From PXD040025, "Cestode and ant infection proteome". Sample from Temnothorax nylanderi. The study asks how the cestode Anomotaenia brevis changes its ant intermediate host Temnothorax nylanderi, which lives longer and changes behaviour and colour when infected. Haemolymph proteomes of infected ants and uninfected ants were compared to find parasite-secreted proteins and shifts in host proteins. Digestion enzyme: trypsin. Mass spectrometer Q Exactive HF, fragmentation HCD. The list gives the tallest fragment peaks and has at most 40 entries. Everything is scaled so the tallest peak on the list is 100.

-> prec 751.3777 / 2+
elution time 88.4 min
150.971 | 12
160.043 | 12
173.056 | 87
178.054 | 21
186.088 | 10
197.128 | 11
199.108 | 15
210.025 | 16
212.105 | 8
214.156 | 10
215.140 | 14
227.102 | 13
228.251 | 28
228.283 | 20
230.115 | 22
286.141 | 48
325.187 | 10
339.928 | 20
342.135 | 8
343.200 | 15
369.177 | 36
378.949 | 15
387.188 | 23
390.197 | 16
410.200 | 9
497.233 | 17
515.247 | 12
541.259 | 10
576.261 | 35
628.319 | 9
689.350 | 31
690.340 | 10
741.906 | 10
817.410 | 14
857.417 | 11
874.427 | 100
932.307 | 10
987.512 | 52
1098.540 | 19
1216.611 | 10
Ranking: {"[+43.0058]-ELTQLGQIGENEK": "90%"}
Modifications: carbamylation on the N-terminus | Molecular formula: C62H104N18O25 | Precursor error: -0.8 ppm | Bond coverage: 9 of 12 | Neutral mass: 1500.741 Da
Interpreted peaks:
- 390.197: y3
- 576.261: y5
- 689.350: y6
- 817.410: y7
- 874.427: y8
- 987.512: y9
- 1216.611: y11
- 173.056: b1
- 286.141: b2
- 387.188: b3
- 515.247: b4
- 1098.540: y10-NH3
- 369.177: b3-H2O
- 497.233: b4-H2O
- 186.088: internal GQ
- 197.128: internal LT-H2O
- 212.105: internal TQ-H2O
- 215.140: internal LT
- 230.115: internal TQ
- 325.187: internal LTQ-H2O
- 343.200: internal LTQ